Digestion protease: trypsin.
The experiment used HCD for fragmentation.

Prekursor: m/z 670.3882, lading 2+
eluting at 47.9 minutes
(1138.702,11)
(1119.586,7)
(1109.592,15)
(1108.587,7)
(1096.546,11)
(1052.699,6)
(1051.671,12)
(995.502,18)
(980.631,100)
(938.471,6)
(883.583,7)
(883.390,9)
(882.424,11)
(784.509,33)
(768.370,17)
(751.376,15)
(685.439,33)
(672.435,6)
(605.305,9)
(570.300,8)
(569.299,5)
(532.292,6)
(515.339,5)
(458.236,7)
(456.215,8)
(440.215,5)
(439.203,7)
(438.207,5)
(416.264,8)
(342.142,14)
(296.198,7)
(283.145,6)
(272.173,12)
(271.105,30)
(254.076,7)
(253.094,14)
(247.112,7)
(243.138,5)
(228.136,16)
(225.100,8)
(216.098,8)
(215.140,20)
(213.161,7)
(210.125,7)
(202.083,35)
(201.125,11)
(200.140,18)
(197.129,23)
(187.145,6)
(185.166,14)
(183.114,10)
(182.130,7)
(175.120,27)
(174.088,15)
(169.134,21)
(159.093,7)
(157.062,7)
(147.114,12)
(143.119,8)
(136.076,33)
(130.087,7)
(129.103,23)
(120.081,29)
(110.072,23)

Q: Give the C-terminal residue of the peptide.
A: R (arginine).

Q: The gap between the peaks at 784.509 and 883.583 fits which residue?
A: The two peaks differ by 99.074; this matches valine (V), residue mass 99.068.

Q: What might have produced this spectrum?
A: SSNAPVVGLVLQR
Assignment confidence: probable, 95%

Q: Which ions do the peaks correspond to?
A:
y1: 175.120
y3: 416.264
y4: 515.339
y6: 685.439
y7: 784.509
y8: 883.583
y9: 980.631
y10: 1051.671
b2-H2O: 157.062
b3-H2O: 271.105
b4-H2O: 342.142
int(PVV): 296.198
Further peaks fit a co-eluting peptide: ELTGGIYFGEPR, charge 2, m/z 669.84; its peaks: b2 243.138, y2 272.173, y4 458.236, y5 605.305, y6 768.370, b9 938.471, y9 995.502, y10 1096.546